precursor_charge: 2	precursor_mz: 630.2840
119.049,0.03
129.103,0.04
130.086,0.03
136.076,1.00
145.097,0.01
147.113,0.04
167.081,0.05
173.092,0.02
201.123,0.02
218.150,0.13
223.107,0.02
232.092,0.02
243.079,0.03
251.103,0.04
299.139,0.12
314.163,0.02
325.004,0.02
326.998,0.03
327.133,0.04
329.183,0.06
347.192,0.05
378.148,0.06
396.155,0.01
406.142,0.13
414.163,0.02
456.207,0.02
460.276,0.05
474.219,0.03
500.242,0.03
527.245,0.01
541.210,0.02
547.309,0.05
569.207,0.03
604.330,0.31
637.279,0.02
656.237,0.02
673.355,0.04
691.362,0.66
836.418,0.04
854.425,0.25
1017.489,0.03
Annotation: 147.113 is y1 | 218.150 is y2 | 347.192 is y3 | 460.276 is y4 | 547.309 is y5 | 604.330 is y6 | 691.362 is y7 | 854.425 is y8 | 1017.489 is y9 | 243.079 is b2 | 406.142 is b3 | 569.207 is b4 | 656.237 is b5 | 129.103 is y1-H2O | 130.086 is y1-NH3 | 201.123 is y2-NH3 | 329.183 is y3-H2O | 673.355 is y7-H2O | 836.418 is y8-H2O | 500.242 is y9-H2O 2+ | 378.148 is a3 | 541.210 is a4 | 223.107 is int YS-CO | 232.092 is int SGS | 251.103 is int YS | 299.139 is int YY-CO | 327.133 is int YY | 396.155 is int YYS-H2O | 414.163 is int YYS | 136.076 is Y immonium
Possible peptides:
* [-17.0265]-QMYYSGSLEAK (confidence 99%)
Elemental formula: C56H82N12O19S; Mass error: -0.4 ppm; Matched intensity: 93%; Observed mass: 1258.553 Da

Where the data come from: The sample comes from Homo sapiens. The sample was digested using trypsin. The spectra were recorded with HCD fragmentation.